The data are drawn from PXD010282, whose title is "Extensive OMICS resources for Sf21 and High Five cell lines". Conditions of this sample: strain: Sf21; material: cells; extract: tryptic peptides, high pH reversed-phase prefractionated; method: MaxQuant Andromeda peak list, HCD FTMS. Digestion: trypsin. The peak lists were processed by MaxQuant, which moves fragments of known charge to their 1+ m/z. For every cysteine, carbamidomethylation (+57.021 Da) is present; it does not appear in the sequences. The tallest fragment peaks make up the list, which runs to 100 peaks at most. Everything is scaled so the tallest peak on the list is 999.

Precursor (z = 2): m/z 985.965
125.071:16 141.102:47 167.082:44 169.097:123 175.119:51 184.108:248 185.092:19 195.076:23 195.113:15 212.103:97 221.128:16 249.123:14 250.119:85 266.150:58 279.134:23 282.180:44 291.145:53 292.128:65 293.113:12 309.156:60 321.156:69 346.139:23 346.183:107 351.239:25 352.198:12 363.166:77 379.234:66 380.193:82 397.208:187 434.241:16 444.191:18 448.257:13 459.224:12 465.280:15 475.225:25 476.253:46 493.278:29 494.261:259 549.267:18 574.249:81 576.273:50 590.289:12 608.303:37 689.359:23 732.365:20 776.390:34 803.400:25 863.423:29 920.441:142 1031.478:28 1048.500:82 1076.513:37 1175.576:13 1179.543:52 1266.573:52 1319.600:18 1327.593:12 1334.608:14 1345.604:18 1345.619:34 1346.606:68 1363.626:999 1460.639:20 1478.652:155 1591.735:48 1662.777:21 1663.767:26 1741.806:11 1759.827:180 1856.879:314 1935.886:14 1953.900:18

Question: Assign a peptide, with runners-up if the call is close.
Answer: NPPALDPSMQGSSLTEGNR, confident, 99%

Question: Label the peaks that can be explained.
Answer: int PA-CO (141.10) | int PS-H2O (167.08) | int PA (169.10) | y1 (175.12) | a2 (184.11) | int PS (185.09) | b2-NH3 (195.08) | int PP (195.11) | b2 (212.10) | int PPA (266.15) | int PAL (282.18) | b3-H2O (291.15) | b3-NH3 (292.13) | b3 (309.16) | y3 (346.18) | a4 (352.20) | b4-NH3 (363.17) | int PPAL (379.23) | b4 (380.19) | int PALD (397.21) | int PSMQ (444.19) | a5 (465.28) | y4 (475.23) | b5-NH3 (476.25) | b5 (493.28) | int PPALD (494.26) | y5 (576.27) | b6-H2O (590.29) | b6 (608.30) | y6 (689.36) | y7 (776.39) | y8 (863.42) | y9 (920.44) | y10-NH3 (1031.48) | y10 (1048.50) | y11 (1179.54) | y12 (1266.57) | y13-H2O (1345.62) | y13-NH3 (1346.61) | y13 (1363.63) | y14-H2O (1460.64) | y14 (1478.65) | y15 (1591.74) | y16 (1662.78) | y16+i (1663.77) | y17-H2O (1741.81) | y17 (1759.83) | y18 (1856.88)

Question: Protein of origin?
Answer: Eukaryotic translation initiation factor 5 (SFRICE_008035, A0A2H1VIU9, Spodoptera frugiperda), residues 145 to 163.

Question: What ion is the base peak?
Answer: The peak at m/z 1363.626 is y13: the last 13 residues (PSMQGSSLTEGNR), charge 1+.